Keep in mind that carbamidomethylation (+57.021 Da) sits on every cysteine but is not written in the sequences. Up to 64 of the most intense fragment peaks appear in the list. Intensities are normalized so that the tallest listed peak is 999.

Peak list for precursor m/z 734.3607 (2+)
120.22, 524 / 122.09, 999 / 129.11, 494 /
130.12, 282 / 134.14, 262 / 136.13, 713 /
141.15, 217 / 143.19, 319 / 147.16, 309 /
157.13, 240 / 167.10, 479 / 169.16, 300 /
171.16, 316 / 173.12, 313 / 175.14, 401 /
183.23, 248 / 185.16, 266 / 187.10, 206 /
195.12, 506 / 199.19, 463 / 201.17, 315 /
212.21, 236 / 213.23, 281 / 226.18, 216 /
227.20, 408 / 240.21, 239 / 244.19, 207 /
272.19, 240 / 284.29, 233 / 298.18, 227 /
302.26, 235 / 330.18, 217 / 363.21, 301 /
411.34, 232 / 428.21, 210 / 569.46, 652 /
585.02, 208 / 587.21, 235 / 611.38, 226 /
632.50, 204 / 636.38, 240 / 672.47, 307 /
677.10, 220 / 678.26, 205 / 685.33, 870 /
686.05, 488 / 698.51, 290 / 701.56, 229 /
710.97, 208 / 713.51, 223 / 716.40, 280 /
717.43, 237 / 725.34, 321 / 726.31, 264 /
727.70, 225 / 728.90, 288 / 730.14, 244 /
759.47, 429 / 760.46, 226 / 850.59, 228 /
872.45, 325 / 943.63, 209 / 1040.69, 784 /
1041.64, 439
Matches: {"YS(+79.97)PPAISPLVSEK": 0.99}
Elemental formula: C64H103N14O23P
Calculated monoisotopic mass: 1466.7058 Da
Error: +0.7 ppm
Explained intensity: 30%
Bonds covered: 8 of 12
Protein match: Ubiquitin carboxyl-terminal hydrolase 10 (USP10, Q14694)
Position in protein: 364-376
Organism: Homo sapiens
Order taken from the database: Y1-S2, P8-V10, S11-E12
Matched peaks: 147.16 is y1 | 363.21 is y3 | 672.47 is y6 | 759.47 is y7 | 872.45 is y8 | 943.63 is y9 | 1040.69 is y10 | 569.46 is y11++ | 428.21 is b3 | 129.11 is y1-H2O | 330.18 is b3-H3PO4 | 611.38 is b6-H3PO4 | 685.33 is precursor-H3PO4++ | 725.34 is precursor-H2O++ | 760.46 is y7 M+1 | 1041.64 is y10 M+1

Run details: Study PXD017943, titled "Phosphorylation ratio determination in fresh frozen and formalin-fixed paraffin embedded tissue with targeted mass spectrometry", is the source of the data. The origin of the sample is Homo sapiens. The sample: material: formalin-fixed paraffin-embedded brain tissue; clinical group: normal brain. Tandem mass spectra were obtained on Orbitrap Fusion Lumos. Fragment m/z values are accurate only to about 0.5.